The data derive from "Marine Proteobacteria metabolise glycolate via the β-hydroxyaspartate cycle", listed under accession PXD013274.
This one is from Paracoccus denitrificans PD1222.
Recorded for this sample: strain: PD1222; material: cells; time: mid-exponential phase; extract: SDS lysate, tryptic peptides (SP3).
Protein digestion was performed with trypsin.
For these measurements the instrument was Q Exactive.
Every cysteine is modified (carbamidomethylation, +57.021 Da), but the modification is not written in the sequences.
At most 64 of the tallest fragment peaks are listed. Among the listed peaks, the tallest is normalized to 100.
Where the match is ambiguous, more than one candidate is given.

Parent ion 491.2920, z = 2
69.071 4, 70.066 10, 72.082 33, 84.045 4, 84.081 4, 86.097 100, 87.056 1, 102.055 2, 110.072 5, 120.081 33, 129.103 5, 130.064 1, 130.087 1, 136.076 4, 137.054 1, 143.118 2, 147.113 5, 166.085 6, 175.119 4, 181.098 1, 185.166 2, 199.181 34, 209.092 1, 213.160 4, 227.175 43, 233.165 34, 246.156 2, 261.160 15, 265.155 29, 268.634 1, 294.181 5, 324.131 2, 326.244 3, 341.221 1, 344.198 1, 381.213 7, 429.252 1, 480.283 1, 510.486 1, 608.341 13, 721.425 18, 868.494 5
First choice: IFLGAVSFK (almost certain, 99%)
Molecular formula: C49H76N10O11; Calculated mass: 980.5695 Da; Intensity explained: 62%; Cleavages seen: 7 of 8; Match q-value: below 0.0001; Stretches of unproven order: G4-A5
Assigned peaks:
- 147.113: y1
- 294.181: y2
- 381.213: y3
- 480.283: y4
- 608.341: y6
- 721.425: y7
- 868.494: y8
- 261.160: b2
- 129.103: y1-H2O
- 130.087: y1-NH3
- 233.165: a2
- 341.221: int(LGAV)
- 72.082: immonium V
- 84.081: immonium K-NH3
- 86.097: immonium L/I
- 120.081: immonium F